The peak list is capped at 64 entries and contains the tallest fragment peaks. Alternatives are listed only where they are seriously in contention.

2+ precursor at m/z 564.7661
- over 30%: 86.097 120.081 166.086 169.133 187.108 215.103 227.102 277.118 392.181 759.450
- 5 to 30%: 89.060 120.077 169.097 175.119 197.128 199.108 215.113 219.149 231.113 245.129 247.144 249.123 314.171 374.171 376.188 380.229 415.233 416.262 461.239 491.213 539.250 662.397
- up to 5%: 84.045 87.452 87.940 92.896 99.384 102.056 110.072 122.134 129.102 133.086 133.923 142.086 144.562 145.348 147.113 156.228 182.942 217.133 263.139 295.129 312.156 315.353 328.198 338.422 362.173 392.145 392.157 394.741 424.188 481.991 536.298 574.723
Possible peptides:
  DVVFEFPEF	99%
Mods: none
Calculated mass: 1127.5175 Da
Error: +0.1 ppm
Cleavages seen: 7 of 8
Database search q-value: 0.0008
Measured neutral mass: 1127.518 Da
Peak identities: 120.08 (imm(F)), 187.11 (a2), 215.10 (b2), 166.09 (y1), 227.10 (int(PE)), 277.12 (y2-18), 392.18 (y3), 314.17 (b3), 247.14 (int(VF)), 376.19 (int(VFE)), 199.11 (int(PE-28)), 374.17 (y3-18), 219.15 (int(VF-28)), 245.13 (int(FP)), 539.25 (y4), 461.24 (b4), 102.06 (imm(E)), 84.05 (imm(E-18)), 295.13 (y2), 217.13 (int(FP-28)), 424.19 (int(FEF))

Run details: organism=Dicentrarchus labrax. Experimental condition: material: liver; time: 85 days of feeding. Enzyme: trypsin. Data were collected on Q Exactive.